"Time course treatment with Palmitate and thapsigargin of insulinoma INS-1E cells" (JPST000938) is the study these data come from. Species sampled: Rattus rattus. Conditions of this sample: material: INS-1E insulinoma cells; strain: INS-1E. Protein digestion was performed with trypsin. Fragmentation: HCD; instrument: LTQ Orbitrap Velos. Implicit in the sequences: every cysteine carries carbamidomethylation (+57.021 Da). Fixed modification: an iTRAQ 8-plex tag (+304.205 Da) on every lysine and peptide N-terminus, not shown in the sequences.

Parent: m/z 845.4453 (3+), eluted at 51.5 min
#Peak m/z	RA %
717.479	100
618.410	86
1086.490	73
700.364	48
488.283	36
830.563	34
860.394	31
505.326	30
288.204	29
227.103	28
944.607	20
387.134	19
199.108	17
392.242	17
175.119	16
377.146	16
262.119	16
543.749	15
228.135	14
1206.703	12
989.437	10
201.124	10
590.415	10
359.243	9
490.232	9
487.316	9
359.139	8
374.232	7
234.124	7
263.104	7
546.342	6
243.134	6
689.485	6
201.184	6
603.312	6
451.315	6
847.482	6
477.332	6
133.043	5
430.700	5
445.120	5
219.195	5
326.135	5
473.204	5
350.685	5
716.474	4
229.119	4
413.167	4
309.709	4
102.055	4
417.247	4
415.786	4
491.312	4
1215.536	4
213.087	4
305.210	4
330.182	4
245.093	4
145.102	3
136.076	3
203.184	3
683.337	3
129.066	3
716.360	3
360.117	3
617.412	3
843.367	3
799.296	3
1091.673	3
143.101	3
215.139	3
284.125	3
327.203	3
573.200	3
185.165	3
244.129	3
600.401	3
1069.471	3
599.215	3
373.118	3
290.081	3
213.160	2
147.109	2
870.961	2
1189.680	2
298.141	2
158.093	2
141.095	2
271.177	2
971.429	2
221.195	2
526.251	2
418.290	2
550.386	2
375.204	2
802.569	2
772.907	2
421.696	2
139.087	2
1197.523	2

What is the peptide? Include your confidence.
SLLVINFDLEPECPDAELR
P(correct): 99%

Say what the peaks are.
102.06 -> immonium E; 133.04 -> immonium C(cam); 158.09 -> y1-NH3; 175.12 -> y1; 185.17 -> internal LV-CO; 199.11 -> internal EP-CO; 201.12 -> internal DL-CO; 213.09 -> internal PD; 213.16 -> internal LV; 215.14 -> internal LE-CO; 227.10 -> internal EP; 228.14 -> internal IN; 229.12 -> internal DL; 234.12 -> internal NF-CO; 243.13 -> internal LE; 262.12 -> internal NF; 263.10 -> internal FD; 271.18 -> y2-NH3; 284.13 -> internal PDA; 288.20 -> y2; 290.08 -> internal EC; 305.21 -> whole tag; 327.20 -> internal VIN; 350.69 -> y6++; 373.12 -> internal CPD; 375.20 -> internal INF; 377.15 -> internal NFD; 387.13 -> internal PEC; 392.24 -> b1; 413.17 -> internal PDAE; 417.25 -> y3; 421.70 -> y7-H2O++; 430.70 -> y7++; 477.33 -> a2; 487.32 -> b2-H2O; 488.28 -> y4; 490.23 -> internal INFD; 505.33 -> b2; 526.25 -> internal PDAEL; 543.75 -> y9++; 590.42 -> a3; 599.22 -> internal PECPD; 600.40 -> b3-H2O; 603.31 -> y5; 618.41 -> b3; 683.34 -> y6-NH3; 689.49 -> a4; 700.36 -> y6; 717.48 -> b4; 802.57 -> a5; 830.56 -> b5; 843.37 -> y7-NH3; 860.39 -> y7; 944.61 -> b6; 971.43 -> y8-H2O; 989.44 -> y8; 1069.47 -> y9-NH3; 1086.49 -> y9; 1091.67 -> b7; 1189.68 -> b8-NH3; 1197.52 -> y10-H2O; 1206.70 -> b8; 1215.54 -> y10

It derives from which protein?
A-kinase anchor protein SPHKAP (Sphkap, P0C6C0, Rattus norvegicus), residues 1590 to 1608.

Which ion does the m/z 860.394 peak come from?
m/z 860.394 is assigned as y7, that is, the last 7 residues (CPDAELR), charge 1+.

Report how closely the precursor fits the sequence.
Using the theoretical m/z of 845.4420, one obtains an error of +3.9 ppm.